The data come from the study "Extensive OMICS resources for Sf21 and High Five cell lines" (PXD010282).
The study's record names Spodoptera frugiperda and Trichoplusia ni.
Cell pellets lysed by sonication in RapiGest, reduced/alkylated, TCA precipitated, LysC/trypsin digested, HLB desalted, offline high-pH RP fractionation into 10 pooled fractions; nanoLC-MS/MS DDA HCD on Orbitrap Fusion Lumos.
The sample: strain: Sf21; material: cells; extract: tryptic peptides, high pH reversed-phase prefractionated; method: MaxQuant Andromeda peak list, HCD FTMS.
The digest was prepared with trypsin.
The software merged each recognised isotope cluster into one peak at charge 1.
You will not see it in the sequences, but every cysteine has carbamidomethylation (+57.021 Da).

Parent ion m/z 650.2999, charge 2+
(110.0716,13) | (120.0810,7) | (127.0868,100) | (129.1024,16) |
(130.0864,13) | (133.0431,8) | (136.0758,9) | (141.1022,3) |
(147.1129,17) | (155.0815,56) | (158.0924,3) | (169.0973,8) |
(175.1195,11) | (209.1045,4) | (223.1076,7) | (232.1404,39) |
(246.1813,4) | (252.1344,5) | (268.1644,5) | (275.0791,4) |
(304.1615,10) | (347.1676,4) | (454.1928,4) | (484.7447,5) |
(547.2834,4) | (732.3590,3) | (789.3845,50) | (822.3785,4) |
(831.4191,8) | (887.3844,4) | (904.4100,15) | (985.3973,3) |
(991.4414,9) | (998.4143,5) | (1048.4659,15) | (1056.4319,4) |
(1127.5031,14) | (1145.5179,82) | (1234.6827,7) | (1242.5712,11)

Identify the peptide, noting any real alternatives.
- GPPGSN(+0.98)GANSIDGR [confident]

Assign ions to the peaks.
* 175.12 = y(1)
* 232.14 = y(2)
* 347.17 = y(3)
* 547.28 = y(5)
* 732.36 = y(7)
* 789.38 = y(8)
* 904.41 = y(9)
* 991.44 = y(10)
* 1048.47 = y(11)
* 1145.52 = y(12)
* 1242.57 = y(13)
* 155.08 = b(2)
* 252.13 = b(3)
* 158.09 = y(1)-NH3
* 887.38 = y(9)-NH3
* 1127.50 = y(12)-H2O
* 127.09 = a(2)
* 454.19 = int. PPGSN(+0.98)

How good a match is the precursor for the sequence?
Theoretical m/z = 650.2998, thus error = +0.1 ppm.

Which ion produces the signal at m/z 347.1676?
m/z 347.1676 = y(3); the last 3 residues (DGR), charge 1+.

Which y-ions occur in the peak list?
y1, y2, y3, y5, y7, y8, y9, y10, y11, y12 and y13.

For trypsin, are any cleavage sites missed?
It has none.